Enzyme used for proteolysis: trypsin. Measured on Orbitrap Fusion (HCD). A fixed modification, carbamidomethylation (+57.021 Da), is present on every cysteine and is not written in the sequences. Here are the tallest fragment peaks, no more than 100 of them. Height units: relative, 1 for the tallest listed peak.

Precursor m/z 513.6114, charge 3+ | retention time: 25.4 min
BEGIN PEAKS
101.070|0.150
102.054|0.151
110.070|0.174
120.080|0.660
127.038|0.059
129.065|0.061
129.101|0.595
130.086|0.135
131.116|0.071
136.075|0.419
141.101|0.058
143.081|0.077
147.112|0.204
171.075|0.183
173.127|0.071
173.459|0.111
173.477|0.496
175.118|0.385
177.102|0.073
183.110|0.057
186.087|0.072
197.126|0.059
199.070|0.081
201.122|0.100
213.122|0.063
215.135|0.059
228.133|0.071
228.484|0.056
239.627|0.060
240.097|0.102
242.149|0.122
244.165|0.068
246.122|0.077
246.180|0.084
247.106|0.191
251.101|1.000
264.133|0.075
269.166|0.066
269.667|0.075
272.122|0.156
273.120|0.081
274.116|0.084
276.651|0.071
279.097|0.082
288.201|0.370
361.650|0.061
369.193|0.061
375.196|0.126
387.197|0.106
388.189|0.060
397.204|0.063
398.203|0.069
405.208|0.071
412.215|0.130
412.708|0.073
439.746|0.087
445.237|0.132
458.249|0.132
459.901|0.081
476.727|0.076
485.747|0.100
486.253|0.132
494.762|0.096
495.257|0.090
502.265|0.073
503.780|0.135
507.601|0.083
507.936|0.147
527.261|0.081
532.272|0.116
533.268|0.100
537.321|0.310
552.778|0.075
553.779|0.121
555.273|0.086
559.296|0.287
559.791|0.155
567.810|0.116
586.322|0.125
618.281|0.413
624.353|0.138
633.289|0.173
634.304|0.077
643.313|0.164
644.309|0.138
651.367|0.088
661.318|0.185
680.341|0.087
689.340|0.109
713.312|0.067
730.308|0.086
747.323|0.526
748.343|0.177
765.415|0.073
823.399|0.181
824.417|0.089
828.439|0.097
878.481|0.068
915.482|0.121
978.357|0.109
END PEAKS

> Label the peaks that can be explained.
- 101.07: a1
- 110.07: imm H
- 129.10: y1-H2O
- 130.09: y1-NH3
- 136.08: imm Y
- 147.11: y1
- 264.13: a2
- 269.17: y4(2+)
- 274.12: b2-H2O
- 387.20: b3-H2O
- 388.19: b3-NH3
- 405.21: b3
- 439.75: y7(2+)
- 495.26: y8-NH3(2+)
- 503.78: y8(2+)
- 507.60: prec-H2O(3+)
- 507.94: prec-NH3(3+)
- 533.27: b4
- 537.32: y4
- 559.30: y9-NH3(2+)
- 567.81: y9(2+)
- 624.35: y10(2+)
- 643.31: b5-H2O
- 644.31: b5-NH3
- 651.37: y5
- 661.32: b5
- 765.42: y6
- 878.48: y7

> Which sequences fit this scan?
{"QYLQQLNNPHRK": "99%"}

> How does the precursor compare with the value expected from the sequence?
The theoretical value, m/z 513.6111, yields a relative error of +0.7 ppm.

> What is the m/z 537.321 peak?
Assignment for m/z 537.321: y4, i.e. the last 4 residues (PHRK), charge 1+.